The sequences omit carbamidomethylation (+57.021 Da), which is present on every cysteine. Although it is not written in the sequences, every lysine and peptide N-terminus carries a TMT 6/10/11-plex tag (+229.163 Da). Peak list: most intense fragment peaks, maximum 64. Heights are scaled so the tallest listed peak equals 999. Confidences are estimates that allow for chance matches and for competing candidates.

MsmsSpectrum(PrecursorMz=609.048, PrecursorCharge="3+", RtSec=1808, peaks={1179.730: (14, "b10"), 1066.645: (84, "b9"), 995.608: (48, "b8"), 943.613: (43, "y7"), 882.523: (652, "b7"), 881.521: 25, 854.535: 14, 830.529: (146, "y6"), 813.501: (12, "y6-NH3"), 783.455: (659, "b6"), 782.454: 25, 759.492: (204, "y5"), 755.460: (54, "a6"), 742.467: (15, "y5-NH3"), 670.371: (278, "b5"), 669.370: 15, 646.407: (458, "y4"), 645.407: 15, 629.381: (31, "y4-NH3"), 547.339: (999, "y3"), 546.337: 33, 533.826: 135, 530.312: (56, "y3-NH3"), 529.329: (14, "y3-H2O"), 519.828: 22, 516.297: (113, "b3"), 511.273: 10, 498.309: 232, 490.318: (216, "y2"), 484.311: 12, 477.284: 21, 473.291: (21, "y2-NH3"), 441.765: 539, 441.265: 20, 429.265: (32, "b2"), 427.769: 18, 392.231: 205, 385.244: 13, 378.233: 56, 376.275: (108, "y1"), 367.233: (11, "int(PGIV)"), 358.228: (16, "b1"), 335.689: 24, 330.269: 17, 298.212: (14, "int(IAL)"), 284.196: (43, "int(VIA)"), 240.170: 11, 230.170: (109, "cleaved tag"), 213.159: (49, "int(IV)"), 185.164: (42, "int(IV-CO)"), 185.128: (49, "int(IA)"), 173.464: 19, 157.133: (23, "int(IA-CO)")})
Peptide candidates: {"QASPGIVIALVGNK": "near certain, 99%"}
Molecular formula: C77[13C]8H147N19[15N]2O22; Share of listed intensity explained: 76%; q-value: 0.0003; Source protein: Vacuolar protein sorting-associated protein 21-like protein (CTHT_0070620, G0SHN0); Neutral mass: 1824.122 Da; Order not shown by the fragments: P4-G5

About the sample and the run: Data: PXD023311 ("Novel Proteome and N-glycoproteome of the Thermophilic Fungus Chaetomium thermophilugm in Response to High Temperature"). The sample derives from Thermochaetoides thermophila. Conditions of this sample: strain: CGMCC 3.17990; material: mycelium; medium: CCM medium; time: 3 days growth; temperature: 30, 50 and 55 °C mixed in one TMT set; fraction: 11. The enzyme used for digestion was trypsin. The mass spectrometer used was Q Exactive Plus, with HCD as the fragmentation method.